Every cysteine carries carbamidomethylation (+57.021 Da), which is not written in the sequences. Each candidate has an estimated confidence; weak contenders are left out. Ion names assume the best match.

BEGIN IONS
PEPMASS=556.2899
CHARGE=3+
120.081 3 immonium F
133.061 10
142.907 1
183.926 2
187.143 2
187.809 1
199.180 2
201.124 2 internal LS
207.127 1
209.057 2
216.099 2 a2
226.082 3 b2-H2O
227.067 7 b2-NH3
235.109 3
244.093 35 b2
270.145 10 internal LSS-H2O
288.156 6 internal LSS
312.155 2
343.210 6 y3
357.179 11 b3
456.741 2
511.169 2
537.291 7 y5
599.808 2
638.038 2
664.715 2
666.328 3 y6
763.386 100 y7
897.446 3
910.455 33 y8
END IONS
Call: DQLLSSLFPEGHPAR
Confidence: very high, 99%
Runners-up: none
Mods: none; Calculated mass: 1665.8475 Da; Explained intensity: 85%; Neutral mass: 1665.848 Da

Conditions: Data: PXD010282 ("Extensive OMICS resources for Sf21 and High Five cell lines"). The study's record names Spodoptera frugiperda and Trichoplusia ni. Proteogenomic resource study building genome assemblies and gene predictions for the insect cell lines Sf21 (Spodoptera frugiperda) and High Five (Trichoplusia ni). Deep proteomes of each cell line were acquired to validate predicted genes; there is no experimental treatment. Experimental condition: strain: High Five; material: cells; extract: tryptic peptides, high pH reversed-phase prefractionated; method: MaxQuant Andromeda peak list, HCD FTMS. The proteins underwent trypsin digestion. Multiply charged fragments may be listed at their singly charged m/z, since the data were charge-deconvoluted.